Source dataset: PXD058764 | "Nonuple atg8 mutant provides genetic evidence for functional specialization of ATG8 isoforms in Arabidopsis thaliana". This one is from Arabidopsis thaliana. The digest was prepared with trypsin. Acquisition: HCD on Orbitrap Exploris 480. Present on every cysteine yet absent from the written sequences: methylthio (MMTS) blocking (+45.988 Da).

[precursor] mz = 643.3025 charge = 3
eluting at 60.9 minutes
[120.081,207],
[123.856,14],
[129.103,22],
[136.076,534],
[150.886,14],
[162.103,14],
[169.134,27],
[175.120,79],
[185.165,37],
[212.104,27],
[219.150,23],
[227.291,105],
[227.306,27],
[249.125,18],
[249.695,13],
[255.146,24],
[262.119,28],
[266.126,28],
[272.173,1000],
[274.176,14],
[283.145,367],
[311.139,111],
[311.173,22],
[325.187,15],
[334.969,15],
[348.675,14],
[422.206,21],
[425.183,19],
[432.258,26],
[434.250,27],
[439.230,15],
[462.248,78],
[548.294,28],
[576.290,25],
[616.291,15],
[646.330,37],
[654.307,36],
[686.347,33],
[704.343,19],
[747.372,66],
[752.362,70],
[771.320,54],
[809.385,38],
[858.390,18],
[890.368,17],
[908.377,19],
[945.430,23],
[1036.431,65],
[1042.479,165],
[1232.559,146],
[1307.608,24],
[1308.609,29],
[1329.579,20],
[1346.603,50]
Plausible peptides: {"YFNPVGAHPSGDIGEDPR": 0.99}
Modifications: none
Formula: C85H122N24O28
Precursor mass error: -0.2 ppm
Explained intensity: 78%
Bonds covered: 9 of 17
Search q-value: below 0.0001
Assignments:
y2	272.173
imm(Y)	136.076
a2	283.145
imm(F)	120.081
y10	1042.479
y12-H2O	1232.559
b2	311.139
y1	175.120
int. PVGAH	462.248
y15++	752.362
y16++	809.385
y13++	654.307
y6	686.347
y13 13C	1308.609
int. GAH	266.126
int. FN	262.119
int. NP	212.104
y2-NH3	255.146
y13	1307.608
y9	945.430
int. NPV	311.173
b3	425.183
y8	858.390
int. PVGA	325.187